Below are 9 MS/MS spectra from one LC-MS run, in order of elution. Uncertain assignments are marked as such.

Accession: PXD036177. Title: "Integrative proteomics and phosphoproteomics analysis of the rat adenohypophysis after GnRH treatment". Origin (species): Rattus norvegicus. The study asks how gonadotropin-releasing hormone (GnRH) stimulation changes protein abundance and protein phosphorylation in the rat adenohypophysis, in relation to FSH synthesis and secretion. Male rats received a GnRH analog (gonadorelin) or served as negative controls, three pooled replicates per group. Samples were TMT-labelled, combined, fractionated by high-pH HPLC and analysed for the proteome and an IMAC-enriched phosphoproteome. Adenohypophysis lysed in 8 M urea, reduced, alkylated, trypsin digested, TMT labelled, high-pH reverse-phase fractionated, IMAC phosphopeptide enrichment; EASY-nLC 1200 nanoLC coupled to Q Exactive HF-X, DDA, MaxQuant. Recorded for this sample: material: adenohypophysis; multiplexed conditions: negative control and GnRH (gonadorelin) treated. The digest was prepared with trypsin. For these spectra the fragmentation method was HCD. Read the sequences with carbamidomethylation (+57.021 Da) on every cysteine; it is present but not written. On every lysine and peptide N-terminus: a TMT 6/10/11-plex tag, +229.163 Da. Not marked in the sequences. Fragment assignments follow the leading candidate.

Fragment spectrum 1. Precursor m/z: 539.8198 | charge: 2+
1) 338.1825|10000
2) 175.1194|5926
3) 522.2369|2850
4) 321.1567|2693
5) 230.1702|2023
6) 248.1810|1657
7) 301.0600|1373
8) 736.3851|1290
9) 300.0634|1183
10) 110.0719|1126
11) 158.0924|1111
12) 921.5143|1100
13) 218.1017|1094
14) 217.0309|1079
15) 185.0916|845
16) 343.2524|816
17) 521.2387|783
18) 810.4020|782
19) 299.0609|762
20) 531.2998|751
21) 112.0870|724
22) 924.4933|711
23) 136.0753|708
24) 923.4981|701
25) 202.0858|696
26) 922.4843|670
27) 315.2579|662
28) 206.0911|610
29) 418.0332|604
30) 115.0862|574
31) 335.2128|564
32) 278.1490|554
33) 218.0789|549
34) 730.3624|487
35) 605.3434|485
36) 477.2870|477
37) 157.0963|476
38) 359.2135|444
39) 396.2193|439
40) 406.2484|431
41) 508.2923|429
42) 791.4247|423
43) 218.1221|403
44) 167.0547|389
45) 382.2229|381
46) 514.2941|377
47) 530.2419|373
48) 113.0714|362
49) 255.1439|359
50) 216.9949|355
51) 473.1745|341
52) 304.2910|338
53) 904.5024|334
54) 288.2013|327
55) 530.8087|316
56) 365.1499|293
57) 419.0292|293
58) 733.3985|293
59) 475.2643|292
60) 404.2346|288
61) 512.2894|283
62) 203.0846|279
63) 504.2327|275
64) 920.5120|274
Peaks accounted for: imm. H at 110.0719, imm. R-NH3 at 112.0870, y1-NH3 at 158.0924, y1 at 175.1194, cleaved tag at 230.1702, y2 at 288.2013, a1 at 315.2579, int(SHL) at 338.1825, b1 at 343.2524, b5++ at 396.2193, y4 at 512.2894, p-H2O++ at 530.8087, p-NH3++ at 531.2998, y6 at 736.3851, b5 at 791.4247, b6 at 904.5024
Interpretation: IHSSHLR [35%]
Precursor neutral mass: 1077.625 Da

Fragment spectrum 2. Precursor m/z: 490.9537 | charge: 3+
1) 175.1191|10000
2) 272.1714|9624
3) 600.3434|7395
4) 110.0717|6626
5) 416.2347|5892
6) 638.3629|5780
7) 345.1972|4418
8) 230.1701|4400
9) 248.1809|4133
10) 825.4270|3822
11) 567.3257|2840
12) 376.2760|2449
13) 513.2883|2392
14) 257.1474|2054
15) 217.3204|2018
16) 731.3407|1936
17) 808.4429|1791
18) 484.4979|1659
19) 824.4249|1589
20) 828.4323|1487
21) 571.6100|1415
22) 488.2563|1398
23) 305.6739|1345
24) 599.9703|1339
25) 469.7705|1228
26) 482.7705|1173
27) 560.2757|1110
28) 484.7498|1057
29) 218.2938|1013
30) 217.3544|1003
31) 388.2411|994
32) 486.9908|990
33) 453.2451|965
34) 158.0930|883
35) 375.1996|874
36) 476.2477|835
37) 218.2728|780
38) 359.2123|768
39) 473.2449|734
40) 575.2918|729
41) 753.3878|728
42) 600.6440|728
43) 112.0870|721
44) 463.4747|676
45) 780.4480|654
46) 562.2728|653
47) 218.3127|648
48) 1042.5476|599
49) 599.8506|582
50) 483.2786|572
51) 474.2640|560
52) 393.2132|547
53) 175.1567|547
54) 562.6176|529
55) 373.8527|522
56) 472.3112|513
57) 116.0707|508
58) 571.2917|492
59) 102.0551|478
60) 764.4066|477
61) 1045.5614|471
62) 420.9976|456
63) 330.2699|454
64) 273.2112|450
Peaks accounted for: no ion series assigned
Interpretation: no peptide assigned
Precursor neutral mass: 1469.839 Da

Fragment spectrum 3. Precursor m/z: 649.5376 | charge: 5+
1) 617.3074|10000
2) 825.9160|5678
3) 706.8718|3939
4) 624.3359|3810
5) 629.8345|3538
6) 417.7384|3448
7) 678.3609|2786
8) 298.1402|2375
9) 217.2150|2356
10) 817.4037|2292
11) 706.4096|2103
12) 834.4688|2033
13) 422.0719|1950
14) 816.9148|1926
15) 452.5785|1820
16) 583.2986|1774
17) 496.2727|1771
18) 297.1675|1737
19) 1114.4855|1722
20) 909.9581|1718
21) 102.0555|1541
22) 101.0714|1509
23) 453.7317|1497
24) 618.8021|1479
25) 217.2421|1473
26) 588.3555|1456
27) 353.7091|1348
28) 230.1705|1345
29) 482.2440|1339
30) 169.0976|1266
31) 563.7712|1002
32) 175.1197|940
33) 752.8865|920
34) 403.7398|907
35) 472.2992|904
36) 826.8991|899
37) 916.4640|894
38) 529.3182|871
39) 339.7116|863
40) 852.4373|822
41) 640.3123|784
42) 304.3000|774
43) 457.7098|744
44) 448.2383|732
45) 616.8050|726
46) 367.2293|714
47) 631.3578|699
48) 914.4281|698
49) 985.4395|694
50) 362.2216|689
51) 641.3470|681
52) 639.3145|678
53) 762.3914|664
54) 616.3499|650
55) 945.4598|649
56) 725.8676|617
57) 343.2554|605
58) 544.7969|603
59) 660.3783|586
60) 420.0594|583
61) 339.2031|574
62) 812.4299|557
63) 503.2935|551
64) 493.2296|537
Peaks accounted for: no ion series assigned
Interpretation: no peptide assigned
Precursor neutral mass: 3242.652 Da

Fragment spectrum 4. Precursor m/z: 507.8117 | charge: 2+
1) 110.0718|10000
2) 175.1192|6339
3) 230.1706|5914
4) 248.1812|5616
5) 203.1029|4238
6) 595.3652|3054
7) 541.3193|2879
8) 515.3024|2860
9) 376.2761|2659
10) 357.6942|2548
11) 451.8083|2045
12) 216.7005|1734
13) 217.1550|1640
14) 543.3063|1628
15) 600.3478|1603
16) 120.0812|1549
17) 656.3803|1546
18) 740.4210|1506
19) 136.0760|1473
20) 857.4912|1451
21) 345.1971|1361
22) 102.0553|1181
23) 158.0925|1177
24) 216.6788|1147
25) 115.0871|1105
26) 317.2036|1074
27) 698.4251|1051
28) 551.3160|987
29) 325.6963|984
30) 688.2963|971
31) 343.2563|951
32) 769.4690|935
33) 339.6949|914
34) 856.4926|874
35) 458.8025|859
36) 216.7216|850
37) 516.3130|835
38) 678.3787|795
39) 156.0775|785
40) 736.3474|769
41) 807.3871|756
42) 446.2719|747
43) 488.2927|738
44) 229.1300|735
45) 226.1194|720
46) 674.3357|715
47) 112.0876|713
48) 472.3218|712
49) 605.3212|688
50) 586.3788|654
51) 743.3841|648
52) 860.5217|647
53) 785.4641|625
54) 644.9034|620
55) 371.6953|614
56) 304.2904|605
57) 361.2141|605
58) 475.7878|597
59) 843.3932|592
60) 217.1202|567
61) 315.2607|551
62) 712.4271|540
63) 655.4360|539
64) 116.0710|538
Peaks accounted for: imm. E at 102.0553, imm. R-NH3 at 112.0876, y1-NH3 at 158.0925, y1 at 175.1192, y2-NH3 at 229.1300, cleaved tag at 230.1706, b1 at 317.2036, y4 at 472.3218, a3 at 515.3024, b3 at 543.3063, b4 at 656.3803, y6 at 698.4251, b5 at 769.4690
Interpretation: SPELLAR [50%]
Precursor neutral mass: 1013.609 Da

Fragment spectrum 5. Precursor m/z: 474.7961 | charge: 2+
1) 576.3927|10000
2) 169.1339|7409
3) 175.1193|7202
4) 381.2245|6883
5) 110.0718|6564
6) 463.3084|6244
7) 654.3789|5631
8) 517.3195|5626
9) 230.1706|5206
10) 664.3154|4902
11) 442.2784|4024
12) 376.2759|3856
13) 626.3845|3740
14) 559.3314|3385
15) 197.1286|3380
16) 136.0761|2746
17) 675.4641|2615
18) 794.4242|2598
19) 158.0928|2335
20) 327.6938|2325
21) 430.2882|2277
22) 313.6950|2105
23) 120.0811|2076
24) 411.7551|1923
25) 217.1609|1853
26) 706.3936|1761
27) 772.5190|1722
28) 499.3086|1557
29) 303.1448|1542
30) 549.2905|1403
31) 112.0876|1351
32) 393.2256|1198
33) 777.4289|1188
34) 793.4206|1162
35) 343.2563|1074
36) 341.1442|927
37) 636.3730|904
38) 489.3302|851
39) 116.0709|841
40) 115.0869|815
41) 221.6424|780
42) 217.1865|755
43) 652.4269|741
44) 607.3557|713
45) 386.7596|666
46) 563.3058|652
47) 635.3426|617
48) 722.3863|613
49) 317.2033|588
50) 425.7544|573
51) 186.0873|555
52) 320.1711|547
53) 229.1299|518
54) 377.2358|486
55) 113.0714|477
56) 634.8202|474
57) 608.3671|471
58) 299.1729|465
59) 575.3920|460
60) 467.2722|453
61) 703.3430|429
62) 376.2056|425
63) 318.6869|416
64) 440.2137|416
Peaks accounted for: no ion series assigned
Interpretation: not identified
Precursor neutral mass: 947.578 Da

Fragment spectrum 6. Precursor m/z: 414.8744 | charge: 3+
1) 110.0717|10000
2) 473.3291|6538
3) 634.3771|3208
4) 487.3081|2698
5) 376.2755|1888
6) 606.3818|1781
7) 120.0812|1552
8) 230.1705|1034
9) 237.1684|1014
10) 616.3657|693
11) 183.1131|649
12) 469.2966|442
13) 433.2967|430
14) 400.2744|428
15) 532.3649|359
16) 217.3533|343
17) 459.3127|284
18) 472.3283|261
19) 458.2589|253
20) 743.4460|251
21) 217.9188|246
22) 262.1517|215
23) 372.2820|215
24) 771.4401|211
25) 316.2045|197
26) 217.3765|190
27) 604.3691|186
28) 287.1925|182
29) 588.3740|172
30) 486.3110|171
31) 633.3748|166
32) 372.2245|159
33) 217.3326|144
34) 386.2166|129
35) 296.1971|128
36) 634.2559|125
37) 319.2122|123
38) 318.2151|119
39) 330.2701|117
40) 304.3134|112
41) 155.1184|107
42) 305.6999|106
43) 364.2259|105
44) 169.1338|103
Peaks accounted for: no ion series assigned
Interpretation: no peptide assigned
Precursor neutral mass: 1241.601 Da

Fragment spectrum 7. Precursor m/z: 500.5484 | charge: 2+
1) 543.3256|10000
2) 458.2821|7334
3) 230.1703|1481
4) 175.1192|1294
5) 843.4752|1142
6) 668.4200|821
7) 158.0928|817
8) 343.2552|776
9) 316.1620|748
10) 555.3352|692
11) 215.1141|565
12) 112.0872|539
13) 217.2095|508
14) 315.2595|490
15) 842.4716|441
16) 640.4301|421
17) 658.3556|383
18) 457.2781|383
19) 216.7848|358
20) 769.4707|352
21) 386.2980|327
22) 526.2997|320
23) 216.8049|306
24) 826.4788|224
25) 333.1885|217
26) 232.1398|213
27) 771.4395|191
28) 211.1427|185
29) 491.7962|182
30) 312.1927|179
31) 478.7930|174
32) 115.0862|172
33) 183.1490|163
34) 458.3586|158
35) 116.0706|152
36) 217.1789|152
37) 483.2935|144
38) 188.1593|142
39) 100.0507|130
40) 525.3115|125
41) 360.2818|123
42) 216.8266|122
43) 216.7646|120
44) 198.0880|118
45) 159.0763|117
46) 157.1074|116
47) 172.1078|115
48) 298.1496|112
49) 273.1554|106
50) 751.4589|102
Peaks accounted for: no ion series assigned
Interpretation: unidentified
Precursor neutral mass: 999.082 Da

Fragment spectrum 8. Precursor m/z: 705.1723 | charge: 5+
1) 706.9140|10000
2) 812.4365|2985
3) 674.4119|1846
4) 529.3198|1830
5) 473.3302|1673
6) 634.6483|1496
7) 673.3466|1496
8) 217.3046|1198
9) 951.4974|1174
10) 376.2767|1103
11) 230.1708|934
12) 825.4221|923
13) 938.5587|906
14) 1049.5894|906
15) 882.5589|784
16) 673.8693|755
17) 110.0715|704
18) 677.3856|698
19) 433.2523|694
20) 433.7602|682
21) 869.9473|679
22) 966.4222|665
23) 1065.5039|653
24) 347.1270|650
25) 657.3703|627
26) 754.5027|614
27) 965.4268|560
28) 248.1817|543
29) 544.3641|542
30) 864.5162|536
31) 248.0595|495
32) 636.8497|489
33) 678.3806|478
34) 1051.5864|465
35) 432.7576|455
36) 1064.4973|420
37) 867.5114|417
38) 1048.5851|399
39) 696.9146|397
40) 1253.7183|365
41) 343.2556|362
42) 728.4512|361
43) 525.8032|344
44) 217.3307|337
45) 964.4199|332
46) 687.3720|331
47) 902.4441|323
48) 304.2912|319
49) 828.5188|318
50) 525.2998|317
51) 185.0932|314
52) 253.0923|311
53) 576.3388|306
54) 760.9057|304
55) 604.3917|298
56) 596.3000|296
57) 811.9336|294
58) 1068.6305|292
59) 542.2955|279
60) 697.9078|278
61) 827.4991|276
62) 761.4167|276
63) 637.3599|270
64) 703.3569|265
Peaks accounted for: no ion series assigned
Interpretation: none found
Precursor neutral mass: 3520.825 Da
Part of the spectrum fits: LADQPLAPK (2+, m/z 705.94): y1 at 376.2767, y2 at 473.3302, b3 at 529.3198, y3 at 544.3641, y5 at 754.5027, b6 at 867.5114, y6 at 882.5589, y8 at 1068.6305

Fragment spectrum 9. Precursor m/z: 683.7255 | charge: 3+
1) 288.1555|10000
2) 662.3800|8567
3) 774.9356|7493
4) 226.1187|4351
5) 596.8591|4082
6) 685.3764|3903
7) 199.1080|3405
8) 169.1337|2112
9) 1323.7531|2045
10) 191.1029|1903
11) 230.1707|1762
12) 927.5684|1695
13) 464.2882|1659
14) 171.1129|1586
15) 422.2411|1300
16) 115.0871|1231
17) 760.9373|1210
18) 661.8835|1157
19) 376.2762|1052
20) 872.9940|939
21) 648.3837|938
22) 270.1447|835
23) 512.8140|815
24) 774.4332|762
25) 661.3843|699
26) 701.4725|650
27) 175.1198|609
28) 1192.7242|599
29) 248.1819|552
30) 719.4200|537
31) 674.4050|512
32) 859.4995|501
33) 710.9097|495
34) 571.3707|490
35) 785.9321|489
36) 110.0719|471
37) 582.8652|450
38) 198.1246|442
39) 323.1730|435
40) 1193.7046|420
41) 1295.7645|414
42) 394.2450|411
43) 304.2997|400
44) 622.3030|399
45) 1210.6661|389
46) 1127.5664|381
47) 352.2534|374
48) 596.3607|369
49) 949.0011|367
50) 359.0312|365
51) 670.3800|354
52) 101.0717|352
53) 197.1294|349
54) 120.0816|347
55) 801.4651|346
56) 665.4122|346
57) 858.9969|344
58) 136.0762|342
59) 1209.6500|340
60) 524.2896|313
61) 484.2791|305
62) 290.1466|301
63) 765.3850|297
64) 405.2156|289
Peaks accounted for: no ion series assigned
Interpretation: unidentified
Precursor neutral mass: 2048.155 Da